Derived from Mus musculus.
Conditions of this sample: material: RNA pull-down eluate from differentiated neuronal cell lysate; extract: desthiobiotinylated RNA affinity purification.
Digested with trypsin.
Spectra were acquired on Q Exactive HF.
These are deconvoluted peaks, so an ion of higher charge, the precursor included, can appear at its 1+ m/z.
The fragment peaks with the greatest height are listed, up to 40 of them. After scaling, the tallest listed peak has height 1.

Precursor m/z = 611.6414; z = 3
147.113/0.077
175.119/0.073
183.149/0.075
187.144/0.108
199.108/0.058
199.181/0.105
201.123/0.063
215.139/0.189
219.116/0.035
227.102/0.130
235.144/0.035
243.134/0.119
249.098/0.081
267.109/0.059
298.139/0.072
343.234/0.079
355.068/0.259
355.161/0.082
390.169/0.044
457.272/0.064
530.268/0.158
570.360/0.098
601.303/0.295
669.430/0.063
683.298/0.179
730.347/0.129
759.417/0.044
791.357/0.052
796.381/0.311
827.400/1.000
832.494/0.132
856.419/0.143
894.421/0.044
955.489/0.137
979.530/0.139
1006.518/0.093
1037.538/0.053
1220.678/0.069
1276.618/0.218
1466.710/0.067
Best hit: PGEAAGAELPLPEAGGPGSR
How sure: 90%
Also possible: -
Modifications: none; Chemical formula: C78H125N23O28; Intensity explained: 56%; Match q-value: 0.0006; Source protein: NAC-alpha domain-containing protein 1 (Nacad, Q5SWP3); Residues: 70-89; Species: Mus musculus; Neutral mass: 1831.902 Da; Order taken from the database: P1-A4, A5-E8, P10-L11, G15-S19
Assigned peaks: {"175.119": "y1", "199.108": "int. PE-CO", "215.139": "int. EL-CO", "227.102": "int. PE", "243.134": "int. EL", "298.139": "int. PEA", "355.161": "b4", "530.268": "y6", "601.303": "y7", "683.298": "b8", "730.347": "y8", "796.381": "b9", "827.400": "y9", "1006.518": "b11", "1037.538": "y11"}